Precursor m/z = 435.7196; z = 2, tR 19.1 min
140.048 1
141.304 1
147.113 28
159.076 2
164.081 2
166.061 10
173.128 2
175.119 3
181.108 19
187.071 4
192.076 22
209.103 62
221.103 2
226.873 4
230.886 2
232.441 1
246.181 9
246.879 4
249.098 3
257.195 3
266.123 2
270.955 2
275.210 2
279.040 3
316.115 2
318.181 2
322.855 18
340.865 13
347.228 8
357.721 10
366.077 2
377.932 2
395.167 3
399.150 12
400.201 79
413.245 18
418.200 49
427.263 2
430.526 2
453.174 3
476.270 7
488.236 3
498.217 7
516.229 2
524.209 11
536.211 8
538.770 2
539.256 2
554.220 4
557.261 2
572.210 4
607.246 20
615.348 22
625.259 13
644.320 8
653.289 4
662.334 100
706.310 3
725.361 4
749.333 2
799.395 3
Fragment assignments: {"y1": 147.113, "int GE-CO": 159.076, "a2": 181.108, "int GE": 187.071, "b2": 209.103, "y2": 246.181, "b3": 266.123, "int GEE": 316.115, "y3": 347.228, "b4": 395.167, "y7^2+": 400.201, "int HGEE": 453.174, "y4": 476.270, "b5": 524.209, "b6-H2O": 607.246, "b6": 625.259, "y6-H2O": 644.320, "y6": 662.334, "b7-H2O": 706.310, "y7": 799.395}
Peptide: AHGEETVK
Est. probability: 0.99
Mods: none
Error: +0.4 ppm
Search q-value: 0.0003

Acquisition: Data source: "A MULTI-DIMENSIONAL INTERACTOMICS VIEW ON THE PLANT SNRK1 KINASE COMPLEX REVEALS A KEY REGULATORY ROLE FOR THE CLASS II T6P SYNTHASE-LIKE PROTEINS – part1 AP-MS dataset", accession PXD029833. The sample under study is from Arabidopsis thaliana. The digesting enzyme was trypsin.